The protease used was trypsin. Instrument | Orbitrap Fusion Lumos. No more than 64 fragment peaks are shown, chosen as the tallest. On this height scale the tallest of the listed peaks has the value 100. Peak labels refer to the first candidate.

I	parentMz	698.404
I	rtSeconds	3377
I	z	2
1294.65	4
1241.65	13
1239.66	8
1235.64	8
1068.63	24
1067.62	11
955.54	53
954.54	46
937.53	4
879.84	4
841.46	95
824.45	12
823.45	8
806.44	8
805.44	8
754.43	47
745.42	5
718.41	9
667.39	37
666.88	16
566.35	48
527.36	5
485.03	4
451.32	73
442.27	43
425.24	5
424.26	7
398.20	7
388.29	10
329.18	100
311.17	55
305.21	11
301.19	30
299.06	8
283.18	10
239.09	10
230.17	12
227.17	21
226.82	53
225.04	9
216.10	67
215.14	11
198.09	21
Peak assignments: b2-H2O = 198.09 | int. TL = 215.14 | b2 = 216.10 | int. LL = 227.17 | a3 = 301.19 | whole tag = 305.21 | b3-H2O = 311.17 | b3 = 329.18 | b4-H2O = 424.26 | b4-NH3 = 425.24 | b4 = 442.27 | y1 = 451.32 | y2 = 566.35 | y3 = 667.39 | y4 = 754.43 | y5-H2O = 823.45 | y5 = 841.46 | y6 = 954.54 | y6 iso1 = 955.54 | y7 = 1067.62
Matches:
- NTLLLSSTDK(tmtpro) [99%]
Theoretical neutral mass: 1394.7941 Da; Explained intensity: 76%; Cleavages seen: 8 of 9; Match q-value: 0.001; Species: Bdellovibrio bacteriovorus; Neutral mass: 1394.793 Da; Residues the ladder does not order: N1-T2